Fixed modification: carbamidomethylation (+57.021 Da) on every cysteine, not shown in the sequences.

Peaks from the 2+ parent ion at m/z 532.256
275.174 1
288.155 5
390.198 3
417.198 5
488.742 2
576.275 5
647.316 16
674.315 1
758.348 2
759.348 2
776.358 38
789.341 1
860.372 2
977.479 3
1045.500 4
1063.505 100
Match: SLSEADWQK (95%)
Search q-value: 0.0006; Protein: Methionine-R-sulfoxide reductase B2, mitochondrial (Msrb2, Q78J03); Species: Mus musculus; Precursor neutral mass: 1062.497 Da; Order not fixed by the main ion series: L2-S3, D6-W7, Q8-K9
Explained peaks: 275.174 -> y(2); 288.155 -> b(3); 417.198 -> b(4); 488.742 -> y(8)(2+); 576.275 -> y(4); 647.316 -> y(5); 758.348 -> y(6)-H2O; 776.358 -> y(6); 789.341 -> b(7); 1063.505 -> precursor

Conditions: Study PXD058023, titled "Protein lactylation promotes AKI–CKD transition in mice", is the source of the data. organism=Mus musculus. The digest was prepared with trypsin. Data acquired on timsTOF Pro. Charge deconvolution was applied to those fragments whose charge was readable.